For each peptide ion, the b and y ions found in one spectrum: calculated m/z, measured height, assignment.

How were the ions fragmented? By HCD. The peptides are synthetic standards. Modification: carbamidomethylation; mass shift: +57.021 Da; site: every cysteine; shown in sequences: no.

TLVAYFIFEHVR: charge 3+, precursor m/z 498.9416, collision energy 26
175.119=50 y(1);
215.139=609 b(2);
274.187=40 y(2);
314.207=80 b(3);
344.182=40 y(5)²⁺;
385.245=20 b(4);
400.724=70 y(6)²⁺;
411.246=80 y(3);
474.259=190 y(7)²⁺;
540.289=110 y(4);
555.790=400 y(8)²⁺;
591.309=539 y(9)²⁺;
640.843=999 y(10)²⁺;
687.357=340 y(5);
697.385=50 y(11)²⁺;
800.441=190 y(6);
947.510=140 y(7);
1110.573=50 y(8);
1181.610=20 y(9)

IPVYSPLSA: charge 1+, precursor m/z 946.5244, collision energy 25
211.144=190 b(2);
290.171=20 y(3);
310.213=100 b(3);
387.224=739 y(4);
473.276=220 b(4);
474.256=390 y(5);
560.308=999 b(5);
637.319=230 y(6);
657.361=120 b(6);
736.388=10 y(7);
770.445=320 b(7);
833.440=240 y(8);
857.477=160 b(8)

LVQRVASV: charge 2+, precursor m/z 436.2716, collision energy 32
118.086=110 y(1);
205.118=200 y(2);
213.160=120 b(2);
249.163=20 b(4)²⁺;
276.155=10 y(3);
298.698=10 b(5)²⁺;
497.319=100 b(4);
531.325=110 y(5);
596.388=70 b(5);
659.383=999 y(6);
667.425=140 b(6);
754.457=70 b(7);
758.452=270 y(7)

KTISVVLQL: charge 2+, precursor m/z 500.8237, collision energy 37
132.102=442 y(1);
230.150=63 b(2);
260.160=158 y(2);
314.705=11 b(6)²⁺;
343.234=105 b(3);
373.245=42 y(3);
430.266=74 b(4);
472.313=11 y(4);
529.334=736 b(5);
628.403=999 b(6);
741.487=210 b(7);
869.545=32 b(8)

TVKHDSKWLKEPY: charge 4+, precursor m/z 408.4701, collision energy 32
182.081=895 y(1);
201.123=229 b(2);
233.642=62 b(4)²⁺;
279.134=999 y(2);
291.156=83 b(5)²⁺;
328.175=21 b(8)³⁺;
329.218=21 b(3);
365.870=21 b(9)³⁺;
398.719=146 b(7)²⁺;
408.568=270 b(10)³⁺;
418.221=62 y(6)²⁺;
451.582=208 b(11)³⁺;
466.277=21 b(4);
477.586=104 y(11)³⁺;
482.269=125 y(7)²⁺;
483.933=166 b(12)³⁺;
491.759=83 b(8)²⁺;
510.609=125 y(12)³⁺;
525.785=83 y(8)²⁺;
536.271=187 y(4);
548.301=104 b(9)²⁺;
581.304=187 b(5);
583.298=62 y(9)²⁺;
612.348=62 b(10)²⁺;
649.356=125 y(5);
651.828=187 y(10)²⁺;
676.870=42 b(11)²⁺;
715.875=42 y(11)²⁺;
796.431=21 b(7);
835.435=42 y(6)

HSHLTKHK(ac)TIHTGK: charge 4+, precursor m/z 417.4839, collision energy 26
181.582=140 b(3)²⁺;
204.134=180 y(2);
225.098=470 b(2);
238.124=150 b(4)²⁺;
288.648=190 b(5)²⁺;
305.182=529 y(3);
321.851=500 y(8)³⁺;
362.157=420 b(3);
371.537=160 b(9)³⁺;
413.743=559 y(7)²⁺;
435.926=200 y(11)³⁺;
442.241=460 y(4);
475.241=160 b(4);
481.612=220 y(12)³⁺;
482.272=999 y(8)²⁺;
507.608=450 b(13)³⁺;
510.623=490 y(13)³⁺;
546.320=500 y(9)²⁺;
596.844=470 y(10)²⁺;
613.344=190 b(10)²⁺;
704.384=230 b(6)

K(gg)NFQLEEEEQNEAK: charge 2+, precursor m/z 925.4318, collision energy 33
147.113=210 y(1);
218.150=340 y(2);
347.193=140 y(3);
357.188=410 b(2);
461.235=490 y(4);
504.257=539 b(3);
589.294=340 y(5);
632.315=260 b(4);
718.337=390 y(6);
745.399=190 b(5);
847.379=460 y(7);
874.442=130 b(6);
976.422=679 y(8);
1003.484=60 b(7);
1105.464=909 y(9);
1132.527=80 b(8);
1218.548=999 y(10);
1261.570=80 b(9);
1346.607=430 y(11);
1493.675=659 y(12);
1607.718=170 y(13)

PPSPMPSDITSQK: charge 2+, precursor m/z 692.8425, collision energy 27
147.113=330 y(1);
195.113=180 b(2);
275.171=140 y(2);
282.145=539 b(3);
362.203=270 y(3);
438.227=20 y(8)²⁺;
463.251=210 y(4);
503.747=130 y(9)²⁺;
510.238=370 b(5);
552.274=480 y(10)²⁺;
576.335=529 y(5);
595.790=430 y(11)²⁺;
644.316=999 y(12)²⁺;
809.350=709 b(8);
875.447=859 y(8);
922.434=360 b(9);
1006.487=110 y(9);
1023.482=330 b(10);
1103.540=789 y(10);
1110.514=220 b(11);
1190.572=360 y(11);
1238.572=220 b(12);
1287.625=210 y(12)